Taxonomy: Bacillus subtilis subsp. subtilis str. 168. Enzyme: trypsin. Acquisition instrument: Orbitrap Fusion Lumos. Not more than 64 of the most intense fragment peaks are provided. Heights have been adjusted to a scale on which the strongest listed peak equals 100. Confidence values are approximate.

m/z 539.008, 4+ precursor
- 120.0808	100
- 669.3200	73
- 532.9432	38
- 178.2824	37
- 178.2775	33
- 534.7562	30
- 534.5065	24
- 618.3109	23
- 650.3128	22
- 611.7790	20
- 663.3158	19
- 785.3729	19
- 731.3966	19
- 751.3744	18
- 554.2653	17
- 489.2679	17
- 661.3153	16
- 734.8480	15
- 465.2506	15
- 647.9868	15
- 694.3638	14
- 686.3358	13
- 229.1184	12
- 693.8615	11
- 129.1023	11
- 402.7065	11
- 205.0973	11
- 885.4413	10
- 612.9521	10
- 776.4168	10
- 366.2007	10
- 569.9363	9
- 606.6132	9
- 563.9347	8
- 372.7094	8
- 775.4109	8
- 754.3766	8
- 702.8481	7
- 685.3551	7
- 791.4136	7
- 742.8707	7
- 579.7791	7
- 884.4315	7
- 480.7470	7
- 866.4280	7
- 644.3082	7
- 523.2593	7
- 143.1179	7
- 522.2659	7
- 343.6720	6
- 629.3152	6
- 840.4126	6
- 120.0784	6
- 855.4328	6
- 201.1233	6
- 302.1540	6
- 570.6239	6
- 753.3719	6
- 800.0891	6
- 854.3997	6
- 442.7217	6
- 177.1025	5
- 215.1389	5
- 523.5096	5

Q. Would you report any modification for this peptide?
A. Yes. Present: oxidation on M10.

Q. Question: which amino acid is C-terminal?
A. The residue is arginine (R).

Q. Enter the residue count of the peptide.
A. Residues: 18.

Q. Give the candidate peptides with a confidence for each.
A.
  FGIEHTFVDM(ox)TDRNEVAR, probability 99%

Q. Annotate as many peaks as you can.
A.
- Imm-F, 120.0808
- y17 3+, 669.3200
- parent-NH3 4+, 534.7562
- parent-H2O 4+, 534.5065
- y16 3+, 650.3128
- y10 2+, 611.7790
- y13 2+, 785.3729
- y9 2+, 554.2653
- y11 2+, 661.3153
- y12 2+, 734.8480
- EV internal, 229.1184
- b2, 205.0973
- y6 2+, 372.7094
- y12-CH4SO 2+, 702.8481
- y10-CH4SO 2+, 579.7791
- y8 2+, 480.7470
- y9-CH4SO 2+, 522.2659
- y11-CH4SO 2+, 629.3152
- EV-CO internal, 201.1233
- y13-CH4SO 2+, 753.3719
- a2, 177.1025

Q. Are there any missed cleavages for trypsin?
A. 1, located after R13.